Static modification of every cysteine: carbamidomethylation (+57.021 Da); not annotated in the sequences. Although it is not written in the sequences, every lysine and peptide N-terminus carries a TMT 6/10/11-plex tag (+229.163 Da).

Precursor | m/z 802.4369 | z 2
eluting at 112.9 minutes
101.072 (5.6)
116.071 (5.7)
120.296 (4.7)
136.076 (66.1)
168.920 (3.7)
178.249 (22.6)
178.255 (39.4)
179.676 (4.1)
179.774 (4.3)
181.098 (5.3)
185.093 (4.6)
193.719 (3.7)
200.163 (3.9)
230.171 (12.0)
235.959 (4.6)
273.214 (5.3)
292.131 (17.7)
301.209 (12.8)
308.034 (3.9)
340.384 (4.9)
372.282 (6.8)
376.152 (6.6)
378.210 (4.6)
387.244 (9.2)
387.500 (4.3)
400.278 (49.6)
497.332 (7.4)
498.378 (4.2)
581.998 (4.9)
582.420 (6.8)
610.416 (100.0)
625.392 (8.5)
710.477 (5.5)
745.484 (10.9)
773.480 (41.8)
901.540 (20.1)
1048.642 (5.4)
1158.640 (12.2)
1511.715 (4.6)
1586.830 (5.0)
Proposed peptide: AVPIYQTSSYVF - 99%
Modifications: only the fixed ones
Formula: C74[13C]4H115N14[15N]O21
Calculated mass: 1602.8496 Da
Error: +6.0 ppm
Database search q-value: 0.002
Protein's organism: Desulfitobacterium hafniense
Measured neutral mass: 1602.859 Da
Labelled peaks:
mz,ion
101.072,Imm-Q
136.076,Imm-Y
230.171,tag ion
273.214,a1
292.131,internal YQ
301.209,b1
372.282,a2
400.278,b2
497.332,b3
582.420,a4
610.416,b4
745.484,a5
773.480,b5
901.540,b6
1158.640,b9-H2O

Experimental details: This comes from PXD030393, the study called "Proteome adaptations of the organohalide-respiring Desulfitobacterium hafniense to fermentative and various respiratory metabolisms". The sample was obtained from Desulfitobacterium hafniense DCB-2. Conditions of this sample: strain: DCB-2; material: cells; extract: OFF-Gel peptide fraction; fraction: 06. Proteins were cut into peptides with trypsin. Spectra from Orbitrap Fusion Lumos, fragmentation method HCD.